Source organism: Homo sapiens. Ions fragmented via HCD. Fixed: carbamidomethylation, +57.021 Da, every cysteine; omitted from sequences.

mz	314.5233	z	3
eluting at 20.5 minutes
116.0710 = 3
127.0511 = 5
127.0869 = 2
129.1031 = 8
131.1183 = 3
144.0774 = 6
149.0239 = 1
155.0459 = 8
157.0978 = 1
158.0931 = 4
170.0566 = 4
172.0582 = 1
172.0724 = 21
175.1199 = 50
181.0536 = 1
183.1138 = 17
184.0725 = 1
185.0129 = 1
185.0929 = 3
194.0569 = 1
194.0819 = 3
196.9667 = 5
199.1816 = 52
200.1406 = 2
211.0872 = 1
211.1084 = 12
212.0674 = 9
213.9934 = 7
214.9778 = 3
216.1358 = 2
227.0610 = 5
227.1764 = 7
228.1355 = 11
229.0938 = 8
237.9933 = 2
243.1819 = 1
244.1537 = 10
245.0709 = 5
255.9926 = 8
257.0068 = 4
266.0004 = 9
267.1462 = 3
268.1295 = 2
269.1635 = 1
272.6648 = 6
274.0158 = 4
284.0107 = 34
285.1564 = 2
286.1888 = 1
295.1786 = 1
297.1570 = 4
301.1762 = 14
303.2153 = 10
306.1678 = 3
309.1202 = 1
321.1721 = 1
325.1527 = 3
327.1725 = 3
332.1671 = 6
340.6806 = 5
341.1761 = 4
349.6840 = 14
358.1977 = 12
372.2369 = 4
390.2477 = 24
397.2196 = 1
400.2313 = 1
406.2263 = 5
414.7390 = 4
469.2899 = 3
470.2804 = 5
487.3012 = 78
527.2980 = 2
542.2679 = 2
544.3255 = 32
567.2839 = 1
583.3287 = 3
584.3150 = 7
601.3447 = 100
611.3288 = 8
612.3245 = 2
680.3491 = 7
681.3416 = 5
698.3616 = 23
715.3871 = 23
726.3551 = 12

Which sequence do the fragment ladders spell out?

The precursor sits at m/z 314.5233 with charge 3+, so the neutral mass is 940.548 Da.

Beginning at water plus a proton (19.018), read the y ions from the C-terminus:
y1 175.1199: +156.1021 = R
y2 303.2153: +128.0954 = K
y3 390.2477: +87.0324 = S
y4 487.3012: +97.0535 = P
y5 544.3255: +57.0243 = G
y6 601.3447: +57.0192 = G
y7 715.3871: +114.0424 = N
Subtract the last y ion from the whole peptide (MH+): 226.17 = tentatively L/I + L/I

These singly charged ions give only part of the sequence: (226.17 Da)NGGPSKR.

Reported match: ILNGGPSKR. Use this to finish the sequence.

IL accounts for the 226.17 gap (calc. 226.168).
Total: 940.545 Da calculated, 940.548 Da from the precursor.

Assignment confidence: almost certain
Explained peaks: 175.1199: y1; 303.2153: y2; 390.2477: y3; 487.3012: y4; 244.1537: y4(2+); 544.3255: y5; 272.6648: y5(2+); 601.3447: y6; 301.1762: y6(2+); 715.3871: y7; 358.1977: y7(2+); 414.7390: y8(2+); 227.1764: b2; 158.0931: y1-NH3; 286.1888: y2-NH3; 372.2369: y3-H2O; 469.2899: y4-H2O; 527.2980: y5-NH3; 583.3287: y6-H2O; 584.3150: y6-NH3; 698.3616: y7-NH3; 349.6840: y7-NH3(2+); 406.2263: y8-NH3(2+); 199.1816: a2; 144.0774: internal NG-CO; 157.0978: internal PS-CO; 172.0724: internal NG; 185.0929: internal PS; 200.1406: internal LN-CO; 216.1358: internal SK; 228.1355: internal LN; 229.0938: internal NGG; 285.1564: internal LNG